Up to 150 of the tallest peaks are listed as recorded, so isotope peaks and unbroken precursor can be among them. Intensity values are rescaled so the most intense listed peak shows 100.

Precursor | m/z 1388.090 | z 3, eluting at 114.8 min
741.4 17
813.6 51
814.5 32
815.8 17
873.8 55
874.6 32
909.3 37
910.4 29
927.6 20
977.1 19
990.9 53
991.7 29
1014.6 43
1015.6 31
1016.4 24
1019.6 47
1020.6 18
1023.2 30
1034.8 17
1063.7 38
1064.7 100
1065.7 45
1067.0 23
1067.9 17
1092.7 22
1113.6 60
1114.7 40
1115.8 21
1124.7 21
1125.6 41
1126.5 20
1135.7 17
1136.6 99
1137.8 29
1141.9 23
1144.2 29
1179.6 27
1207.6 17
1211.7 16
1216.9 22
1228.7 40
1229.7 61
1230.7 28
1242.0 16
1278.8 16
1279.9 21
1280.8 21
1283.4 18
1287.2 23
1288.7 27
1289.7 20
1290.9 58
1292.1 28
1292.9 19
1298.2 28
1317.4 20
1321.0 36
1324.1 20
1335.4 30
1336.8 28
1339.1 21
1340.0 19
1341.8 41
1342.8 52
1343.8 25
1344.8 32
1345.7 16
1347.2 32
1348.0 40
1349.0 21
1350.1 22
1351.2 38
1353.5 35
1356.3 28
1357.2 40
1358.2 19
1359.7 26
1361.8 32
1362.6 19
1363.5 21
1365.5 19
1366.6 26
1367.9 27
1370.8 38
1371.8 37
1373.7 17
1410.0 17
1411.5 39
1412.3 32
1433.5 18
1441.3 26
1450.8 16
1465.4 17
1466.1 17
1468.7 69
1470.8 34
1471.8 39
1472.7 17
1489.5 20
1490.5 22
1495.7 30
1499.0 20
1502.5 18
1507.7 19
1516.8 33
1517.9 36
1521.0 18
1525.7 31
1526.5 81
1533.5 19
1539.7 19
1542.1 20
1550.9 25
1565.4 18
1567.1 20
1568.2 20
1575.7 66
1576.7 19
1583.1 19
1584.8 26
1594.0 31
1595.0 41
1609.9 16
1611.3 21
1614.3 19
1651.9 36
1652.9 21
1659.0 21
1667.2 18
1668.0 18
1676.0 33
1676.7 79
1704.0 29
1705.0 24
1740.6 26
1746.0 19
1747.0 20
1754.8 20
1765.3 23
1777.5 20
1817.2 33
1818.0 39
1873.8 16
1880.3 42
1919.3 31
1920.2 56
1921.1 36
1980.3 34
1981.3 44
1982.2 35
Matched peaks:
m/z 813.6: y8
m/z 927.6: y9
m/z 1014.6: y10
m/z 1113.6: y11
m/z 1228.7: y12
m/z 1341.8: y13
m/z 1470.8: y14
m/z 1063.7: y20^2+
m/z 1746.0: b10
m/z 873.8: b10^2+
m/z 1817.2: b11
m/z 909.3: b11^2+
m/z 1980.3: b12
m/z 1216.9: b17^2+
m/z 1347.2: b19^2+
m/z 1411.5: b20^2+
m/z 1525.7: b22^2+
m/z 1499.0: b8-18
m/z 1211.7: y12-17 or y31^3+
m/z 814.5: y8 M+1
m/z 1015.6: y10 M+1
m/z 1114.7: y11 M+1
m/z 1471.8: y14 M+1
m/z 1747.0: b10 M+1
m/z 1818.0: b11 M+1
m/z 1981.3: b12 M+1
Best hit: [TMTpro]-LITK[TMTpro]PQNLNDAYGPPSNFLEIDVSNPQTVGVGR
Chance of being right: 0.90
Modified residues: a TMTpro tag on the N-terminus and a TMTpro tag on K4
Chemical formula: C173[13C]14H299N45[15N]4O57
Calculated mass: 4161.2356 Da
Matched intensity: 20%
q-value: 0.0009
Observed mass: 4161.248 Da
Stretches of unproven order: L1-D10, P14-N17, F18-L19, P26-R33

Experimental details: The biological source of the sample is Homo sapiens. Sample conditions: strain: HEK293T; material: cultured cells; extract: AHA-labelled newly synthesized proteins, streptavidin enrichment. The digesting enzyme was trypsin. These are CID spectra acquired on Orbitrap Fusion Lumos. Low-resolution MS/MS; allow 0.5 m/z on fragment masses.